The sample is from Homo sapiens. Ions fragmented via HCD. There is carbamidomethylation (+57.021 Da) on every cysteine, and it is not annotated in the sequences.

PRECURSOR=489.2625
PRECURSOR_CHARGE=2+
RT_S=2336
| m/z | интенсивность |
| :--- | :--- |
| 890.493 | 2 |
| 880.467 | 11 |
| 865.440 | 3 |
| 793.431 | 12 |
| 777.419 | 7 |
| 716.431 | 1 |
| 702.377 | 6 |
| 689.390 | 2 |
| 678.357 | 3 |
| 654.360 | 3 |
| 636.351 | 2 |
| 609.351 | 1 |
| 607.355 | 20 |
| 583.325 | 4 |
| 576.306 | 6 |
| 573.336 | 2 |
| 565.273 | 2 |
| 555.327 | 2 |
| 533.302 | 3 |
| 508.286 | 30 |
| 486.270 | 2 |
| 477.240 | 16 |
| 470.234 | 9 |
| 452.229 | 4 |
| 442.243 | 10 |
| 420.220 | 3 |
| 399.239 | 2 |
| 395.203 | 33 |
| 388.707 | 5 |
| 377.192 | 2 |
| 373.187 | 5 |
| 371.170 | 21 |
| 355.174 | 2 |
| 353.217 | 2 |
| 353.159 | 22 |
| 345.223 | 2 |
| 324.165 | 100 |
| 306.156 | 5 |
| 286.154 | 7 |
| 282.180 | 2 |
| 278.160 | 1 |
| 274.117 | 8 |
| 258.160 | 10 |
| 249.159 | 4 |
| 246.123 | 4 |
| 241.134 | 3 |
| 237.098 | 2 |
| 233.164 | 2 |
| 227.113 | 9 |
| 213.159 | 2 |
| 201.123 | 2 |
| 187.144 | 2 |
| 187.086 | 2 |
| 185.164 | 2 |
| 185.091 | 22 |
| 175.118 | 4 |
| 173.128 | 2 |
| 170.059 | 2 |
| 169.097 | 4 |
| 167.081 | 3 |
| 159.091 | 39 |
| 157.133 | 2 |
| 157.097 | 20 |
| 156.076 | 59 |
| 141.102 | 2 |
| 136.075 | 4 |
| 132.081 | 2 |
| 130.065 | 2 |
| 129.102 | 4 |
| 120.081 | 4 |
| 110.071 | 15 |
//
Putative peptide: PSWVLAPAH [99%]
Modified residues: none; Precursor error: -2.7 ppm; Intensity explained: 83%; Protein match: Probable inactive serine protease 37 (PRSS37, A4D1T9); Position in protein: 47-55; Protein's organism: Homo sapiens; Order not fixed by the main ion series: none
What each peak is:
324.165  y3+
156.076  y1+
159.091  immonium W
395.203  y4+
508.286  y5+
185.091  b2+
353.159  b3-H2O+
371.170  b3+
157.097  a2+
607.355  y6+
110.071  immonium H
793.431  y7+
880.467  y8+
442.243  a4+
258.160  int(WV-CO)
470.234  b4+
227.113  y2+
274.117  int(SW)
286.154  int(WV)
373.187  int(SWV)
306.156  y3-H2O+
452.229  b4-H2O+
169.097  int(AP)
246.123  int(SW-CO)
583.325  b5+
654.360  b6+
167.081  b2-H2O+
555.327  a5+
185.164  int(VL-CO)
353.217  int(LAPA)
399.239  int(WVL)
141.102  int(AP-CO)
636.351  b6-H2O+
355.174  int(SWV-H2O)
486.270  int(SWVL)
282.180  int(LAP)
377.192  y4-H2O+
213.159  int(VL)